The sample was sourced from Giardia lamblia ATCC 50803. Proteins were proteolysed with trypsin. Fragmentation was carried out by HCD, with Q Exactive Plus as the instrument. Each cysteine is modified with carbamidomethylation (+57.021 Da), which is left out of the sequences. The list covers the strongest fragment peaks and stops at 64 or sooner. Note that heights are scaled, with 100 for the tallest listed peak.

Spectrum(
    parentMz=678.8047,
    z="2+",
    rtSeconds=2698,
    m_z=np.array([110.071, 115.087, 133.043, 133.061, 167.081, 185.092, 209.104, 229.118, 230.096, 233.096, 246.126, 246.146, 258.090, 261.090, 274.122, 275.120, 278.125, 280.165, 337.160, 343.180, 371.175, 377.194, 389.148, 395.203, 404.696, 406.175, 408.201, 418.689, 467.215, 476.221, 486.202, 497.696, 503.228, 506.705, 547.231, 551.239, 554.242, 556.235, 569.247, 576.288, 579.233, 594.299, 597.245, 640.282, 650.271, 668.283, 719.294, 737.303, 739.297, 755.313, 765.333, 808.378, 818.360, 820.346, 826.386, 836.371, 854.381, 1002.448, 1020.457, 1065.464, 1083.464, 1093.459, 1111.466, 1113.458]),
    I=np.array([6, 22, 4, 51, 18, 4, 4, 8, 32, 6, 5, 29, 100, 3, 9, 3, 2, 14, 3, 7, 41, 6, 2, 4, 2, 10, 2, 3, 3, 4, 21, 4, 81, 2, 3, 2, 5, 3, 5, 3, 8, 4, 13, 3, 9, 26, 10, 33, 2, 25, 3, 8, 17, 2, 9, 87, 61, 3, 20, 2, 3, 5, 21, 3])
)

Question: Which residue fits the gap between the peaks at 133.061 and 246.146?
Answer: Observed difference: 113.085. Matching residue: leucine or isoleucine (L/I). Residue mass: 113.084.

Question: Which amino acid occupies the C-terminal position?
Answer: N (asparagine).

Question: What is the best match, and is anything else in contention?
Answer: EMAQHASVPCIN (high, 98%)

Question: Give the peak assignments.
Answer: imm(H) 110.07 | imm(C(cam)) 133.04 | y1 133.06 | int HA 209.10 | y2-17 229.12 | int PC-28 230.10 | a2 233.10 | int CI-28 246.13 | y2 246.15 | int PC 258.09 | b2 261.09 | int CI 274.12 | int AQH 337.16 | int PCI 371.18 | y3-17 389.15 | int HASV 395.20 | y3 406.18 | int AQHA 408.20 | b8-18^2 418.69 | b9-18^2 467.22 | b9^2 476.22 | y4-17 486.20 | y4 503.23 | b10-18^2 547.23 | b10^2 556.24 | a5 569.25 | b5-18 579.23 | b5 597.25 | a6 640.28 | b6-18 650.27 | b6 668.28 | b7-18 737.30 | b7 755.31 | a8 826.39 | b8-18 836.37 | b8 854.38 | a10 1083.46 | b10-18 1093.46 | b10 1111.47

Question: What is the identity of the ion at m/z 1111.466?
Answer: The m/z 1111.466 peak is b10, meaning the first 10 residues (EMAQHASVPC), charge 1+.